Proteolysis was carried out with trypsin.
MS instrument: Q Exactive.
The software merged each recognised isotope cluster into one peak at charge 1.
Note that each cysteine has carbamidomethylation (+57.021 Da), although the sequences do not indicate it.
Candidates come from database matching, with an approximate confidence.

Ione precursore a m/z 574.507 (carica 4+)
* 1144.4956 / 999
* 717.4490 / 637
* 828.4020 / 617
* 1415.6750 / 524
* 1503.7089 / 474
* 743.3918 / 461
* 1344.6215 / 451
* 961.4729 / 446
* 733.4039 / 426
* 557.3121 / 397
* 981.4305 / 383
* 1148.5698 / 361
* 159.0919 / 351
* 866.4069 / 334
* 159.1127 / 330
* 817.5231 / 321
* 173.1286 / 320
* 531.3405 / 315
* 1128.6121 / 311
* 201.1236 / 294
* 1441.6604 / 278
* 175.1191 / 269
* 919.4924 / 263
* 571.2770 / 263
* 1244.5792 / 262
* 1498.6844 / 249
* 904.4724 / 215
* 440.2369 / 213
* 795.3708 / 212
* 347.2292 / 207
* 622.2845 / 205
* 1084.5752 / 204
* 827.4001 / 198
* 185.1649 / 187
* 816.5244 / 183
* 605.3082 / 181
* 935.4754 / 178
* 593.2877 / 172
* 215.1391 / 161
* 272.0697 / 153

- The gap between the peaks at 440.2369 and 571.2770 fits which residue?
  The distance between the peaks is 131.0401, which fits the residue mass of methionine (M), 131.0405.

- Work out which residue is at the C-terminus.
  That is arginine (R).

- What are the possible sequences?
  VTWYSCGPTVYDASHMGHAR
Assignment confidence: almost certain, 99%

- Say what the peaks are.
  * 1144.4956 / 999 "y(10)"
* 717.4490 / 637 "?"
* 828.4020 / 617 "?"
* 1415.6750 / 524 "?"
* 1503.7089 / 474 "?"
* 743.3918 / 461 "?"
* 1344.6215 / 451 "y(12)"
* 961.4729 / 446 "?"
* 733.4039 / 426 "?"
* 557.3121 / 397 "?"
* 981.4305 / 383 "y(9)"
* 1148.5698 / 361 "?"
* 159.0919 / 351 "immonium W"
* 866.4069 / 334 "y(8)"
* 159.1127 / 330 "?"
* 817.5231 / 321 "?"
* 173.1286 / 320 "a(2)"
* 531.3405 / 315 "?"
* 1128.6121 / 311 "?"
* 201.1236 / 294 "b(2)"
* 1441.6604 / 278 "y(13)"
* 175.1191 / 269 "y(1)"
* 919.4924 / 263 "?"
* 571.2770 / 263 "y(5)"
* 1244.5792 / 262 "?"
* 1498.6844 / 249 "y(14)"
* 904.4724 / 215 "?"
* 440.2369 / 213 "y(4)"
* 795.3708 / 212 "y(7)"
* 347.2292 / 207 "?"
* 622.2845 / 205 "y(11)²⁺"
* 1084.5752 / 204 "?"
* 827.4001 / 198 "?"
* 185.1649 / 187 "?"
* 816.5244 / 183 "?"
* 605.3082 / 181 "?"
* 935.4754 / 178 "?"
* 593.2877 / 172 "?"
* 215.1391 / 161 "?"
* 272.0697 / 153 "?"

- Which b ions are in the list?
  b2.

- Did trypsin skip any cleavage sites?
  None were missed.

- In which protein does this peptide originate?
  Cysteine--tRNA ligase, cytoplasmic (NEMVEDRAFT_v1g159064, A7RID2), residues 39 to 58; number of other genes with the same peptide: 1.